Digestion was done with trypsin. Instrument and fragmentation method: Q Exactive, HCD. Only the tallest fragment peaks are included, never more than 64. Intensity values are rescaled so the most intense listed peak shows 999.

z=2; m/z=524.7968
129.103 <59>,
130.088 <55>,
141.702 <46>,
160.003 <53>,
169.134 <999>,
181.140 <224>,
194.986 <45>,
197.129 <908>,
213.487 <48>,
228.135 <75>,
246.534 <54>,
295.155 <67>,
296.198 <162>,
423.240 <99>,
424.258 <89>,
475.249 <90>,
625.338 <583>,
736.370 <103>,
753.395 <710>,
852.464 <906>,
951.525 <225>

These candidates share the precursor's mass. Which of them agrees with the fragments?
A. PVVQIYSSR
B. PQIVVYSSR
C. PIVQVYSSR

PVVQIYSSR, listed as A.

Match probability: 0.90
Matched peaks: [(169.13, "a2"), (197.13, "b2"), (228.14, "int VQ"), (296.20, "b3"), (424.26, "b4"), (625.34, "y5"), (736.37, "y6-NH3"), (753.40, "y6"), (852.46, "y7"), (951.53, "y8")]